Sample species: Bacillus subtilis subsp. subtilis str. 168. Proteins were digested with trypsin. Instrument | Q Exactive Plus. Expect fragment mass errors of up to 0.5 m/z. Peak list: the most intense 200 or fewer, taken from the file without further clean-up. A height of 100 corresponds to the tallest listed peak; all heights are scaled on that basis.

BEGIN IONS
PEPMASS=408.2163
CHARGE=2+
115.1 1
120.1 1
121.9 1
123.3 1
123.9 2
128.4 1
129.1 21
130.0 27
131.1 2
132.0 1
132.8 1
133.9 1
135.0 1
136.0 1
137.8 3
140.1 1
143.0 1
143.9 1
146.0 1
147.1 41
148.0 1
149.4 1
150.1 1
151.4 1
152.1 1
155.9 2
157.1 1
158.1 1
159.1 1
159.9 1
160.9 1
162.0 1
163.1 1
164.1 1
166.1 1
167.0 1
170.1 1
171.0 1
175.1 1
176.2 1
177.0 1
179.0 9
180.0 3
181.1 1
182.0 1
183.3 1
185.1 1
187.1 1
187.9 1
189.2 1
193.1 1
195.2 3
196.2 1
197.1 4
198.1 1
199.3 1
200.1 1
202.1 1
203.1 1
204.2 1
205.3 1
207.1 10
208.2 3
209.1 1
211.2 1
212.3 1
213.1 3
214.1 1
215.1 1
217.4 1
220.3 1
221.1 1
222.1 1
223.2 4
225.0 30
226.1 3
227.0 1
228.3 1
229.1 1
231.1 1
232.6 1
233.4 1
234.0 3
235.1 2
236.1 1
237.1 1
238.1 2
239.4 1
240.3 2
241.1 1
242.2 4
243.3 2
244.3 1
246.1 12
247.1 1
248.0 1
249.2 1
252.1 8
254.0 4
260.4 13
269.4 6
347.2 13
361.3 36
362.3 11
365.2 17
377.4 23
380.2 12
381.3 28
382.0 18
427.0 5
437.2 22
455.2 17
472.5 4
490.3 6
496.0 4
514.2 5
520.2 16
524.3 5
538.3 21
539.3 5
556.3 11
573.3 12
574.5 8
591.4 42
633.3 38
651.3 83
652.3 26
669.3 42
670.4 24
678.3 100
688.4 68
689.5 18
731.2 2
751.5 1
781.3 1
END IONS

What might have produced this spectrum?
{"HSTETLK": 0.99}

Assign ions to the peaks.
147.1 → y1 +K
361.3 → y3 +TL
490.3 → y4 +E
591.4 → y5 +T
678.3 → y6 +S
225.0 → b2 +HS
455.2 → b4 +TE
556.3 → b5 +T
669.3 → b6 +L
129.1 → y1-18
130.0 → y1-17
242.2 → y2-18
573.3 → y5-18
207.1 → b2-18
437.2 → b4-18
538.3 → b5-18
651.3 → b6-18
197.1 → a2
362.3 → y3 13C
539.3 → b5-18 13C
652.3 → b6-18 13C
670.4 → b6 13C